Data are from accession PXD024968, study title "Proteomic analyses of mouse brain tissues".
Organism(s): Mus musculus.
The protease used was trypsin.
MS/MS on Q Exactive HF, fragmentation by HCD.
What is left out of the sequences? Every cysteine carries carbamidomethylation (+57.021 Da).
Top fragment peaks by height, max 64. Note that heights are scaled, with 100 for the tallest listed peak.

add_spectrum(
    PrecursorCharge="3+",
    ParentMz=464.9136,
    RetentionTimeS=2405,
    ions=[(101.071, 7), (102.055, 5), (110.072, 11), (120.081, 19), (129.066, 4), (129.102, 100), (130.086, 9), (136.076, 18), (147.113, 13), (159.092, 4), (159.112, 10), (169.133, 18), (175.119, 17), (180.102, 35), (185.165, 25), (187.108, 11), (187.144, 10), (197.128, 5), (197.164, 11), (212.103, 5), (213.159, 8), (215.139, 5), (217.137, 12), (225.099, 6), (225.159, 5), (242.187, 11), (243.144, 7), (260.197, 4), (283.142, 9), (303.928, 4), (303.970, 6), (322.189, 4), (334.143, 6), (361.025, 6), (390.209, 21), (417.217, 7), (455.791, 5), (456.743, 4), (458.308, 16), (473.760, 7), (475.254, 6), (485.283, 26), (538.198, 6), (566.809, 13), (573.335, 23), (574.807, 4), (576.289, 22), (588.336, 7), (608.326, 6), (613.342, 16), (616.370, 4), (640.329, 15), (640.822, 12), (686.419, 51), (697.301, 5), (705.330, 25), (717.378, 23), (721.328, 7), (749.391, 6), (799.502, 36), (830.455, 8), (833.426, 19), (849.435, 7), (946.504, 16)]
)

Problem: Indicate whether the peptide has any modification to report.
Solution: Yes, report oxidation on M2.

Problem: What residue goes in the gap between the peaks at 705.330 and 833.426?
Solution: A residue mass of 128.095, that of lysine (K), matches the observed gap of 128.096.

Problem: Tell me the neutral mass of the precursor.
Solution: 1391.719 Da, from (m/z − 1.00728) × 3.

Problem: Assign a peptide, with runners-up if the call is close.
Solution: IM[Oxidation]SVIKEWGTGR
Posterior probability: 99%

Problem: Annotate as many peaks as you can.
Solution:
m/z 102.055: imm. E
m/z 159.092: imm. W
m/z 175.119: y1
m/z 197.128: b2-64
m/z 390.209: y4
m/z 417.217: y7^2+
m/z 473.760: y8^2+
m/z 566.809: y10^2+
m/z 576.289: y5
m/z 608.326: y11-64^2+
m/z 640.329: y11^2+
m/z 705.330: y6
m/z 833.426: y7
m/z 946.504: y8